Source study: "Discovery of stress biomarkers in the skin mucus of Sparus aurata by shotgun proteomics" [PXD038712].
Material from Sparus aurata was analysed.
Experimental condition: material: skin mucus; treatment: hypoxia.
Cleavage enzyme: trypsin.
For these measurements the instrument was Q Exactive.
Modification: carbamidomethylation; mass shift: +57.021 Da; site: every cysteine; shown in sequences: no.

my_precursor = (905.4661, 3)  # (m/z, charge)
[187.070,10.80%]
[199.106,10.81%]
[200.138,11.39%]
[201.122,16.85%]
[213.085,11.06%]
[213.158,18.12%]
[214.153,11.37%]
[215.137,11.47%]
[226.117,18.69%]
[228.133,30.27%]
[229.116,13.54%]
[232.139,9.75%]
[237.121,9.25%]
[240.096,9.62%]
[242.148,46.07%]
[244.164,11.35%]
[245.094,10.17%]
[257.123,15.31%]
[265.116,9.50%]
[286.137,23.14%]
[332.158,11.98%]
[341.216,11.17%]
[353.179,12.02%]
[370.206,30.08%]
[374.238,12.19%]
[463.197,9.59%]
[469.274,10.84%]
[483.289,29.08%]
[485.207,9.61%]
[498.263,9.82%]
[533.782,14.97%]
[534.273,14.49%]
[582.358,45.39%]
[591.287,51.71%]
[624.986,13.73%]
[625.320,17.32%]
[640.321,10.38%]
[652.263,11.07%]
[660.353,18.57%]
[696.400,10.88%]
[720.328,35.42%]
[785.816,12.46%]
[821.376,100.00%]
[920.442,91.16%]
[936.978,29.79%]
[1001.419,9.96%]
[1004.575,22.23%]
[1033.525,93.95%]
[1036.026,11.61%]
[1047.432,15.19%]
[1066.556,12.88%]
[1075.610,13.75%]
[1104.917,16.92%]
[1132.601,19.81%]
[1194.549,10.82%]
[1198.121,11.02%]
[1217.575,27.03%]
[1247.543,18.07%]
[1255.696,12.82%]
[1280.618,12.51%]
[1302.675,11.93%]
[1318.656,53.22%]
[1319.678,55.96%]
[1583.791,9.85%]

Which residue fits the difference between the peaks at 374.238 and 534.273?
With a residue mass of 160.031, cysteine (C) with carbamidomethylation matches the gap of 160.035.

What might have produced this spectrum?
LQQLVNANNASGSVGEVIVTEGCNLK (confidence 0.99)

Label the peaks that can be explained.
mz,ion
187.07,int(GE)
200.14,int(NL-CO)
201.12,int(VT)
213.16,int(LV)
214.15,a2
228.13,int(NL)
229.12,int(EV)
242.15,b2
257.12,int(QQ)
286.14,int(VGE)
341.22,int(QLV)
353.18,b3-NH3
370.21,b3
374.24,y3
469.27,int(QQLV)
483.29,b4
534.27,y4
582.36,b5
591.29,y5
696.40,b6
720.33,y6
821.38,y7
920.44,y8
1033.53,y9
1066.56,b10
1132.60,y10
1280.62,b13-NH3
1318.66,y12

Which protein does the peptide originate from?
Poly [ADP-ribose] polymerase (parp14rs1, A0A671W0L9), residues 1072 to 1097.

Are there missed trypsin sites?
It has none.

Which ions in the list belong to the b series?
b2, b3, b4, b5, b6 and b10.

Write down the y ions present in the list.
y3, y4, y5, y6, y7, y8, y9, y10 and y12.